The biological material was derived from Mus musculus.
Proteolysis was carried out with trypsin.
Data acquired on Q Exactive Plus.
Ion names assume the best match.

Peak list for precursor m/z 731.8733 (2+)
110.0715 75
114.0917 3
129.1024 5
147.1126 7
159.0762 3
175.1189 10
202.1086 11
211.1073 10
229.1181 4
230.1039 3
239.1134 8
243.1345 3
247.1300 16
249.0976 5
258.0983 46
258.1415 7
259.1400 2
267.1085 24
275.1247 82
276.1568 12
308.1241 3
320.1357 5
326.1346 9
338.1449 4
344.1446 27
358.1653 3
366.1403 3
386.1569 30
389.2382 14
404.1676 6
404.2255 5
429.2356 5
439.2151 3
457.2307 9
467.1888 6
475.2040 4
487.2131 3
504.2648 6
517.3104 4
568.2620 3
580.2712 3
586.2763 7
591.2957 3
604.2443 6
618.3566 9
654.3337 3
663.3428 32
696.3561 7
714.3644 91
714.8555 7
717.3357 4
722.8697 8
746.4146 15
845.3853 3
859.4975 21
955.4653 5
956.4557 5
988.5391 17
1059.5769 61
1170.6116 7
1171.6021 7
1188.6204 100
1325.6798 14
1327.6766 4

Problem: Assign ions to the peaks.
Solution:
175.1189  y1
404.2255  y3
517.3104  y4
618.3566  y5
746.4146  y6
859.4975  y7
988.5391  y8
1059.5769  y9
1188.6204  y10
1325.6798  y11
663.3428  y11^2+
275.1247  b2
404.1676  b3
475.2040  b4
604.2443  b5
717.3357  b6
845.3853  b7
259.1400  y2-NH3
1170.6116  y10-H2O
1171.6021  y10-NH3
654.3337  y11-H2O^2+
386.1569  b3-H2O
247.1300  a2
722.8697  parent-H2O^2+
239.1134  int HE-CO
243.1345  int EI
249.0976  int HE-H2O
267.1085  int HE
320.1357  int HEA-H2O
338.1449  int HEA
467.1888  int HEAE
110.0715  immonium H

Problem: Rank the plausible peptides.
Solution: HHEAEIQTLQTR
Estimated confidence: firm, 99%

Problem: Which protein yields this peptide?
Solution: Myosin phosphatase Rho-interacting protein (Q8C8T6), residues 739 to 750 (not unique: other genes encoding it, 1).

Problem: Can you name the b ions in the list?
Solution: b2, b3, b4, b5, b6 and b7.